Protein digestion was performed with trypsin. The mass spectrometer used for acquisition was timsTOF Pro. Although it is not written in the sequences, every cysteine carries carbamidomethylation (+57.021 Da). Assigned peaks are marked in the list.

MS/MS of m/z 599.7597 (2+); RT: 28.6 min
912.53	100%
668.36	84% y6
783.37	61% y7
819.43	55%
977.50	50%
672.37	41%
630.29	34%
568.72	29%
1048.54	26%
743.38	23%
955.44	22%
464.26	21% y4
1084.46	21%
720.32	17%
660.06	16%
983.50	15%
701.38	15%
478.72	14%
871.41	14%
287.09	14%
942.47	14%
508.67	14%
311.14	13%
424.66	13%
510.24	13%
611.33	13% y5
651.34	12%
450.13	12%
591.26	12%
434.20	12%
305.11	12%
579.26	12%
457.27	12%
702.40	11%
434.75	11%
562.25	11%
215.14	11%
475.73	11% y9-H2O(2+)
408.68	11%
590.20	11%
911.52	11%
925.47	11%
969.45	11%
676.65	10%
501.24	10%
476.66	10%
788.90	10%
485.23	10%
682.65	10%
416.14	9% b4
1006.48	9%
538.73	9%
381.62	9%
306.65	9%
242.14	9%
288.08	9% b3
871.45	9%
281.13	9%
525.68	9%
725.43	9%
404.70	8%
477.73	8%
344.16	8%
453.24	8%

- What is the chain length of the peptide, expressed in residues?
  It has 11 residues.

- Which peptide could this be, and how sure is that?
  1. DDGQDGFFAAR | high, 99%

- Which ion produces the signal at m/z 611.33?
  Ion: y5. m/z: 611.33. Corresponds to the last 5 residues (FFAAR), charge 1+.